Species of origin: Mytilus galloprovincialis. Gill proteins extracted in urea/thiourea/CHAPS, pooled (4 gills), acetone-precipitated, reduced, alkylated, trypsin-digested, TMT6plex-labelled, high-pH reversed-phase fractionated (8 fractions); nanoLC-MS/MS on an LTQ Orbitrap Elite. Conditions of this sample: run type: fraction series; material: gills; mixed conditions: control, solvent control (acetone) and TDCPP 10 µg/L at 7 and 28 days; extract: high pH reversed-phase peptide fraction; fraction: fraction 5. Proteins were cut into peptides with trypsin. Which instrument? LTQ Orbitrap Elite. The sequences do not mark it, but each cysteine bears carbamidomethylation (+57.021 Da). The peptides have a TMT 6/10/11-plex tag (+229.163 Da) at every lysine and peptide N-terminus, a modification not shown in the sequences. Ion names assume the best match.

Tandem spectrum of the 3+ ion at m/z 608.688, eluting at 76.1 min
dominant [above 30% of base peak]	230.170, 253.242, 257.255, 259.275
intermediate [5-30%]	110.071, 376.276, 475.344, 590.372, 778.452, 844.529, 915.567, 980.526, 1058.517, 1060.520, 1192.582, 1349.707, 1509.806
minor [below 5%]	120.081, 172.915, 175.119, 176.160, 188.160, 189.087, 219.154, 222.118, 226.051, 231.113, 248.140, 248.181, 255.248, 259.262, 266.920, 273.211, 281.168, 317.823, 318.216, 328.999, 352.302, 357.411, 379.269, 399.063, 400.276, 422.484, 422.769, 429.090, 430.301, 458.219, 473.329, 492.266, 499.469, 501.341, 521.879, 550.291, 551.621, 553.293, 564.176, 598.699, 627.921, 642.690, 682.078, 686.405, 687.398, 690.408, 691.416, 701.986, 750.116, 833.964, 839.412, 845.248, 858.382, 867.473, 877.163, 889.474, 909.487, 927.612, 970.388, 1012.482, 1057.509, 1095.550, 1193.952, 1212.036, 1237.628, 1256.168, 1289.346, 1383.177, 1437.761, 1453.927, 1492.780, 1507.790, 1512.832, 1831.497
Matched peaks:
mz,ion
230.170,intact tag
376.276,y1
422.769,b4^2
475.344,y2
590.372,y3
691.416,y4
778.452,y5
844.529,b4
909.487,y6
915.567,b5
980.526,y7
1095.550,y8
1237.628,y10
1349.707,b9
Plausible peptides:
#1 KAADAMSTDVK - 0.99
PTMs: only the fixed ones
Chemical formula: C70[13C]12H141N16[15N]3O24S
Calculated mass: 1823.0431 Da
Explained intensity: 22%
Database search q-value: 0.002
Source protein: Protein disulfide-isomerase (MGAL_10B041861, A0A8B6G1S8)
Residues: 165-175
Taxon: Mytilus galloprovincialis
Specificity: one end was not made by the enzyme
Residues whose order the peaks leave open: none